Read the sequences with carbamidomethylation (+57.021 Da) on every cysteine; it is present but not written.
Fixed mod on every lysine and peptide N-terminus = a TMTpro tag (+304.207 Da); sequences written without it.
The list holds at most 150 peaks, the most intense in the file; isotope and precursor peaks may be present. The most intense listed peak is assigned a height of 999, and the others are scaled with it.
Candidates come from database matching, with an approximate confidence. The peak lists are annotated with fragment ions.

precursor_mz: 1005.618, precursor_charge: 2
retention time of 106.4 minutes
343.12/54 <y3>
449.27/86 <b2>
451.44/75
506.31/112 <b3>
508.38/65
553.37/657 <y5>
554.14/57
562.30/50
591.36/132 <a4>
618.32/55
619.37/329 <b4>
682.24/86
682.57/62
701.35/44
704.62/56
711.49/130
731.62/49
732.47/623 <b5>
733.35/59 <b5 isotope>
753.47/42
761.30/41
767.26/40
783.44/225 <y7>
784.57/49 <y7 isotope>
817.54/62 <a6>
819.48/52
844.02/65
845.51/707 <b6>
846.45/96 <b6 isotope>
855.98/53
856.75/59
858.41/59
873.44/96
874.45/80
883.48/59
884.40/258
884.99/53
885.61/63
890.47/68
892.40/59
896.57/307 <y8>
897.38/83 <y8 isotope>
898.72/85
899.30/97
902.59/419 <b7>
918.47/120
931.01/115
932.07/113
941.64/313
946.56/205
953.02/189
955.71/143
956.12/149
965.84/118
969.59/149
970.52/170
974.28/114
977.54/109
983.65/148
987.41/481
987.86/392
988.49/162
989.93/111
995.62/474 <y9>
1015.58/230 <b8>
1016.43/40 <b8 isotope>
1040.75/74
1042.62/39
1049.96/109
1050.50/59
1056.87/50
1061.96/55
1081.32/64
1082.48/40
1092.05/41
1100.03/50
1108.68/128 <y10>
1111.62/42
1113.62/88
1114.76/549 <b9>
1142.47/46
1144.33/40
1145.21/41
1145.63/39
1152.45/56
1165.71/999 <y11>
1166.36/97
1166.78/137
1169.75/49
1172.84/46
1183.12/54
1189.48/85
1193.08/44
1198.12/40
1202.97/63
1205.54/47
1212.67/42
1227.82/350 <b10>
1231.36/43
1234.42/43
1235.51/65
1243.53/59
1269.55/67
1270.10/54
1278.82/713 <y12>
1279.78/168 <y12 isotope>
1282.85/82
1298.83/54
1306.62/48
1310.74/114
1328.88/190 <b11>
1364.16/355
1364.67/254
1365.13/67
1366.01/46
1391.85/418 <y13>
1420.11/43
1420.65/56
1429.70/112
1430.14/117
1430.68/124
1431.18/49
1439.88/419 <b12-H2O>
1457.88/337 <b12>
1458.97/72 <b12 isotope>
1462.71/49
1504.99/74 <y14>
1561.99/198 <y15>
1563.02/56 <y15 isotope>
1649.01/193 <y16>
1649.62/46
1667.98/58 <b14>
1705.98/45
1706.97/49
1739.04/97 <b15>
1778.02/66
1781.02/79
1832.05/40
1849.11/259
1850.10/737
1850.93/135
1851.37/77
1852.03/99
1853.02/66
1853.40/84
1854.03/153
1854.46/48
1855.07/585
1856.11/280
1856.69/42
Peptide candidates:
1) GSGLLLGIVLTEPLAPR - 99%
PTMs: only the fixed ones | Chemical formula: C86[13C]7H161N21[15N]2O25 | Share of listed intensity explained: 45% | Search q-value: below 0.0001 | From protein: Acetylornithine aminotransferase (argD, A0A291Q3S8) | Protein positions: 327-343 | Stretches of unproven order: P13-L14, P16-R17

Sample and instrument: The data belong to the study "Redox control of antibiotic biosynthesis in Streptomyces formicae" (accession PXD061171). Derived from Streptomyces formicae. Sample conditions: material: whole-cell biomass; medium: SFM agar; time: 5 days growth. Proteolytic enzyme: trypsin. The spectra come from Orbitrap Eclipse, and fragmentation was by CID. Expect fragment mass errors of up to 0.5 m/z.